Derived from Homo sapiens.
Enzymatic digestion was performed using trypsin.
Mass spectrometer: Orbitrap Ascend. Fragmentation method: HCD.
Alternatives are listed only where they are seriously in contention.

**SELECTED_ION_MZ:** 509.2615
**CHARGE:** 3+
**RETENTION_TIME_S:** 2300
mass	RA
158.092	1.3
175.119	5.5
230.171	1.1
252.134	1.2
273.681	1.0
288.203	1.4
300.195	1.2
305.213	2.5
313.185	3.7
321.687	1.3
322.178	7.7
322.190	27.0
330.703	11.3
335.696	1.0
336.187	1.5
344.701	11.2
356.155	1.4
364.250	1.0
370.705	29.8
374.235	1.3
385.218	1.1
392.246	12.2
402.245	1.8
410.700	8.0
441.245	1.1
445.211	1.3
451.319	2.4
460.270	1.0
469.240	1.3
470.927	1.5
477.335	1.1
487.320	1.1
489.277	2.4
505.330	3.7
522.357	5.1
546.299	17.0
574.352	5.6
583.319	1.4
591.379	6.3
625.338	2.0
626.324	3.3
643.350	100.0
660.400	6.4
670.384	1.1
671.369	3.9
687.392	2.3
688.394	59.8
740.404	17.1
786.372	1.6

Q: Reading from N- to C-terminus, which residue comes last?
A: R (arginine).

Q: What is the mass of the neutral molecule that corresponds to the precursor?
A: 1524.763 Da, found by subtracting 1.00728 from the m/z and multiplying the difference by 3.

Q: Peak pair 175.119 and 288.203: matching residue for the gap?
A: The spacing comes out at 113.084. That corresponds to leucine or isoleucine (L/I), residue mass 113.084.

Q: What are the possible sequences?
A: [TMTpro]-SIS[Phospho]NPPGSNLR, probability 99%

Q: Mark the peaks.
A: 643.350 is y6+; 688.394 is b4-H3PO4+; 370.705 is y7++; 740.404 is y7+; 546.299 is y5+; 392.246 is b1+; 322.178 is y6++; 574.352 is b3-H3PO4+; 175.119 is y1+; 505.330 is b2+; 626.324 is y6-NH3+; 305.213 is tag ion; 489.277 is y4+; 625.338 is y6-H2O+; 402.245 is y3+; 786.372 is b4+; 356.155 is PGSN internal; 288.203 is y2+; 158.092 is y1-NH3+; 469.240 is PGSNL internal; 252.134 is PPG internal; 487.320 is b2-H2O+; 385.218 is y3-NH3+; 477.335 is a2+; 364.250 is a1+

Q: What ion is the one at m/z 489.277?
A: m/z 489.277 corresponds to y4+, i.e. the last 4 residues (SNLR), charge 1+.